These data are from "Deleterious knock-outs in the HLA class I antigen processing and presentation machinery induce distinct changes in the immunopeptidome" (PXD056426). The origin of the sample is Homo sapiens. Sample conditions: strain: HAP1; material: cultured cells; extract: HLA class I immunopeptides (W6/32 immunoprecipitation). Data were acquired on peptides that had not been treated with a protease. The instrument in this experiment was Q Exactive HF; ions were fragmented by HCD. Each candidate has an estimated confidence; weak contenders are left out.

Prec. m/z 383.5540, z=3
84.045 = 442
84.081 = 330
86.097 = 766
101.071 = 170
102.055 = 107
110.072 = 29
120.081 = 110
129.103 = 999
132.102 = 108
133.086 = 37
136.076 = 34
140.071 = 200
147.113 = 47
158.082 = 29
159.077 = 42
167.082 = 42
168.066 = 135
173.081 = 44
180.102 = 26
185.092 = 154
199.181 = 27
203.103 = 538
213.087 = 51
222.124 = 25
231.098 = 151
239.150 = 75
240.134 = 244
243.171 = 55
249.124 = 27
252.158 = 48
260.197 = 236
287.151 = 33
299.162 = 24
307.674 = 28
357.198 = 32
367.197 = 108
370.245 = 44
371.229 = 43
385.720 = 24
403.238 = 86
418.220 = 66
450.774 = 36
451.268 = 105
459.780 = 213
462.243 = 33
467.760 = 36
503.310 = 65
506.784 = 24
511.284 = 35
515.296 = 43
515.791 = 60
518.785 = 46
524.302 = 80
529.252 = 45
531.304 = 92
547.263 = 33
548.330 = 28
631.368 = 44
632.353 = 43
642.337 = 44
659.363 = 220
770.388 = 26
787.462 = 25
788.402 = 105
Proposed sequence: TEFRNIQKL
Estimated probability: 99%
Elemental formula: C51H85N15O15
Calculated monoisotopic mass: 1147.6350 Da
Explained intensity: 53%
Backbone bonds with an ion: 4 of 8
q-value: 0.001
Species: Homo sapiens
Neutral mass: 1147.640 Da
Order not fixed by the main ion series: F3-Q7
Peak assignments: imm E-H2O (84.045), imm K-NH3 (84.081), imm L/I (86.097), imm Q (101.071), imm E (102.055), imm F (120.081), y1 (132.102), a2 (203.103), b2-H2O (213.087), b2 (231.098), y2-NH3 (243.171), y2 (260.197), y3-H2O (370.245), y3-NH3 (371.229), internal-FRN (418.220), y7-NH3++ (451.268), y7++ (459.780), y8-H2O++ (515.296), y8-NH3++ (515.791), y8++ (524.302), internal-FRNI (531.304), internal-EFRN (547.263)